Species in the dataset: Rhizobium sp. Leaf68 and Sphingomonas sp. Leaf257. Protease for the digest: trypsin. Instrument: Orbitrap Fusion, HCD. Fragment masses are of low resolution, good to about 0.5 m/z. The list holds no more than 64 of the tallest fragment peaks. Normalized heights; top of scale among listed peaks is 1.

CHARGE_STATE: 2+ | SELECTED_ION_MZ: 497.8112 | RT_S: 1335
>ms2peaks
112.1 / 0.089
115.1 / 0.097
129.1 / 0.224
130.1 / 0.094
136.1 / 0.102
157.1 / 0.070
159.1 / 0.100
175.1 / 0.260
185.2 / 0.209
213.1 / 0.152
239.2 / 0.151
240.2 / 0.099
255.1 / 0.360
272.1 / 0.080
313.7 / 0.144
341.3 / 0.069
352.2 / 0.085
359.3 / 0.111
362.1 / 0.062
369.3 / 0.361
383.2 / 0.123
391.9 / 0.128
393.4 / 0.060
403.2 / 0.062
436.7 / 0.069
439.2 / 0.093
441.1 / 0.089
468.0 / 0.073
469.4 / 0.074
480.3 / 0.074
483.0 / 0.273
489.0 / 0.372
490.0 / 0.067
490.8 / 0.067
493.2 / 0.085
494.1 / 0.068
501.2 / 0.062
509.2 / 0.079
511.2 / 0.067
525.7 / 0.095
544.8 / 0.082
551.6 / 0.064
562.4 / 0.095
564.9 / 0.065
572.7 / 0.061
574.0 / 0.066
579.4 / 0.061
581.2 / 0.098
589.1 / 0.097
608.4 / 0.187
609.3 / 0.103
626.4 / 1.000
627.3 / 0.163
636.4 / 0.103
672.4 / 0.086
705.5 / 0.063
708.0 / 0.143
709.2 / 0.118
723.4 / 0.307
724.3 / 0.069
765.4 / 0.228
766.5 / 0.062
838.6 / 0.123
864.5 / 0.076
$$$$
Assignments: y1 +R at 175.1, y2 +P at 272.1, y3 +S at 359.3, y6 +PIG at 626.4, y6^2 at 313.7, y7^2 +R at 391.9, b2 +IV at 213.1, b3 +R at 369.3, b5 +PI at 579.4, b6 +G at 636.4, b7 +S at 723.4, y1-H2O at 157.1, y2-NH3 at 255.1, y7-NH3 at 765.4, y8-NH3 at 864.5, b3-NH3 at 352.2, b5-NH3 at 562.4, b7-H2O at 705.5, a2 at 185.2, a6 or y6-H2O at 608.4, precursor-H2O^2 at 489.0, y6+i at 627.3, b7+i at 724.3, y7-NH3+i at 766.5
Likeliest peptide: IVRPIGSPR
Match probability: 99%
Next best: none
Mods: none | Calculated monoisotopic mass: 993.6083 Da | Precursor error: -0.5 ppm | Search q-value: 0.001 | Order not shown by the fragments: I1-V2, P4-I5